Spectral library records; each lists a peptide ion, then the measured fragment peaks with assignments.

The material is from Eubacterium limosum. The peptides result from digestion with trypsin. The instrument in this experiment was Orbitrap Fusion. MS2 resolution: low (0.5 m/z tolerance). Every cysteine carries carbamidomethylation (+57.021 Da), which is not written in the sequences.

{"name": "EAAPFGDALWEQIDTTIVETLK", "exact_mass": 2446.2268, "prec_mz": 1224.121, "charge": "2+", "mz_array": [417.22, 488.22, 490.43, 589.40, 601.33, 642.42, 670.25, 702.50, 741.41, 803.55, 854.40, 855.37, 872.46, 904.60, 916.64, 1019.60, 1020.54, 1040.60, 1058.56, 1079.71, 1088.78, 1089.61, 1116.14, 1124.39, 1132.70, 1133.71, 1170.60, 1187.55, 1188.55, 1192.62, 1197.39, 1206.40, 1207.52, 1241.75, 1260.80, 1261.79, 1315.64, 1316.77, 1371.75, 1372.85, 1389.83, 1390.88, 1410.79, 1411.77, 1428.69, 1429.69, 1543.74, 1575.90, 1576.86, 1577.94, 1626.85, 1644.86, 1688.95, 1689.97, 1745.91, 1760.00, 1760.95, 1858.92, 1931.95, 1932.95, 1939.93, 1940.93, 1958.11, 1959.05], "intensity_array": [51, 29, 35, 60, 25, 27, 32, 29, 68, 28, 90, 28, 87, 69, 26, 180, 39, 76, 114, 46, 1000, 130, 36, 296, 118, 61, 30, 96, 39, 53, 28, 134, 31, 44, 176, 84, 56, 30, 30, 38, 379, 112, 64, 39, 97, 27, 42, 444, 200, 51, 28, 27, 94, 74, 26, 97, 29, 37, 32, 28, 27, 28, 54, 38], "annotation": ["", "a5", "y4", "y5", "", "", "b7-H2O", "y6", "b8-H2O", "y7", "b9-H2O", "b9-H2O iso1", "b9", "y8", "", "y9", "y9 iso1", "b10-H2O", "b10", "", "y19 2+", "", "", "y20 2+", "y10", "y10 iso1", "b11-NH3", "b11", "b11 iso1", "", "", "", "", "", "y11", "y11 iso1", "b12", "b12 iso1", "y12-H2O", "y12-NH3", "y12", "y12 iso1", "b13-H2O", "", "b13", "b13 iso1", "b14", "y13", "y13 iso1", "", "b15-H2O", "b15", "y14", "y14 iso1", "b16", "y15", "y15 iso1", "b17", "y17", "y17 iso1", "b18-H2O", "", "b18", "b18 iso1"]}
Certainty: 99%

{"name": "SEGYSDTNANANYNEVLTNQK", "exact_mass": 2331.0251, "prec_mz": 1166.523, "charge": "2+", "mz_array": [490.23, 603.32, 702.43, 751.65, 912.34, 945.53, 946.48, 964.60, 993.60, 994.46, 1050.24, 1054.85, 1058.59, 1059.50, 1088.40, 1092.49, 1093.53, 1106.28, 1108.43, 1109.44, 1110.49, 1111.78, 1114.49, 1117.41, 1118.46, 1127.82, 1128.92, 1133.17, 1134.56, 1137.06, 1139.40, 1140.69, 1141.55, 1143.26, 1145.49, 1146.31, 1147.89, 1149.54, 1150.63, 1158.06, 1174.91, 1195.46, 1205.85, 1214.14, 1221.33, 1222.60, 1223.55, 1224.42, 1244.16, 1293.66, 1294.75, 1295.66, 1407.67, 1408.62, 1409.69, 1423.06, 1445.69, 1478.64, 1479.67, 1592.68, 1712.59, 1729.84, 1808.88, 1809.80], "intensity_array": [294, 664, 377, 224, 577, 557, 292, 308, 481, 990, 308, 221, 742, 313, 278, 358, 351, 247, 341, 286, 230, 385, 333, 240, 374, 360, 296, 420, 290, 528, 411, 366, 277, 288, 229, 319, 274, 956, 1000, 480, 248, 226, 304, 256, 403, 912, 726, 541, 318, 990, 239, 321, 889, 905, 246, 236, 282, 258, 555, 464, 622, 261, 239, 315], "annotation": ["y4", "y5", "y6", "", "", "y8", "y8 iso1", "", "", "", "", "", "y19 2+", "", "", "", "", "", "y9", "y9 iso1", "", "", "", "", "", "", "", "", "", "", "", "", "", "", "", "", "", "", "", "", "", "", "", "", "", "y10", "y10 iso1", "", "", "y11", "y11 iso1", "", "y12", "y12 iso1", "", "", "", "y13", "", "y14", "", "b16", "y16", "y16 iso1"]}
Certainty: 99%

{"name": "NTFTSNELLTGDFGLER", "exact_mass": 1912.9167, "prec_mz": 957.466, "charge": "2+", "mz_array": [474.43, 502.29, 599.44, 621.35, 627.51, 629.40, 707.04, 736.43, 769.69, 770.51, 776.47, 777.49, 788.49, 793.45, 794.37, 825.67, 838.24, 850.00, 868.76, 889.42, 890.43, 891.54, 894.54, 895.48, 896.35, 907.59, 908.56, 917.46, 922.01, 923.32, 930.35, 931.39, 939.32, 940.18, 948.62, 985.51, 1002.66, 1003.57, 1007.57, 1008.60, 1018.75, 1020.67, 1086.63, 1089.66, 1103.59, 1104.62, 1111.87, 1120.59, 1121.73, 1179.58, 1249.48, 1286.80, 1293.69, 1315.83, 1363.82, 1364.79, 1412.95, 1422.65, 1423.79, 1440.75, 1444.76, 1450.81, 1551.81, 1610.85], "intensity_array": [249, 78, 114, 357, 75, 118, 191, 255, 344, 166, 163, 141, 75, 845, 414, 74, 290, 131, 186, 121, 153, 134, 1000, 241, 96, 122, 104, 265, 112, 88, 156, 157, 138, 115, 443, 73, 121, 339, 737, 198, 156, 212, 86, 82, 239, 196, 103, 422, 459, 74, 172, 192, 168, 97, 133, 125, 166, 121, 74, 189, 105, 180, 290, 87], "annotation": ["y4", "", "", "y5", "", "", "", "y6", "", "", "", "", "", "y7", "", "", "", "y15 2+", "", "b8-H2O", "b8-NH3", "", "y8", "y8 iso1", "", "b8", "", "", "", "", "", "", "", "", "parent-H2O 2+", "", "", "b9-NH3", "y9", "y9 iso1", "", "b9", "", "", "b10-H2O or y10-NH3", "", "", "y10", "b10", "", "", "", "b12", "", "y12", "y12 iso1", "", "b13-H2O", "", "b13", "", "y13", "y14", "b15"]}
Certainty: 99%

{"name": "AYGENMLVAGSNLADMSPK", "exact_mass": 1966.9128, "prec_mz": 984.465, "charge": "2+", "mz_array": [331.17, 462.26, 577.22, 649.34, 734.33, 761.48, 762.36, 763.35, 779.39, 780.50, 805.53, 822.04, 841.73, 851.13, 859.70, 860.36, 861.39, 862.29, 875.44, 876.64, 878.33, 879.43, 887.03, 921.58, 931.33, 932.41, 943.51, 948.32, 949.20, 950.40, 957.47, 958.19, 962.33, 966.96, 967.89, 975.05, 1006.43, 1019.38, 1020.45, 1021.32, 1072.49, 1075.39, 1090.47, 1091.50, 1093.43, 1110.92, 1117.36, 1119.12, 1136.75, 1173.03, 1175.21, 1182.80, 1186.74, 1189.52, 1190.54, 1302.68, 1303.70, 1373.64, 1392.71, 1434.64, 1506.67, 1637.68, 1638.56, 1724.54], "intensity_array": [23, 28, 44, 41, 36, 22, 68, 26, 51, 25, 45, 24, 23, 34, 30, 36, 90, 42, 46, 54, 161, 34, 34, 32, 44, 68, 24, 902, 1000, 62, 63, 68, 92, 23, 23, 30, 30, 316, 88, 23, 26, 32, 502, 153, 26, 33, 24, 23, 23, 76, 35, 37, 43, 216, 88, 97, 76, 23, 25, 24, 24, 54, 26, 33], "annotation": ["y3", "y4", "y5", "b6-NH3", "", "y7", "b7-NH3", "b7-NH3 iso1", "b7", "b7 iso1", "", "", "", "", "", "b8-H2O", "b8-NH3", "b8-NH3 iso1", "y8", "", "b8", "b8 iso1", "", "", "b9-H2O", "b9-NH3", "", "", "b9 or y18 2+", "", "", "", "y9", "", "", "", "b10", "y10", "y10 iso1", "", "y11-H2O", "b11-H2O", "y11", "y11 iso1", "b11", "", "", "", "", "", "", "", "", "y12", "", "y13", "y13 iso1", "b14-H2O", "", "", "b15", "b16", "b16 iso1", "b17"]}
Certainty: 99%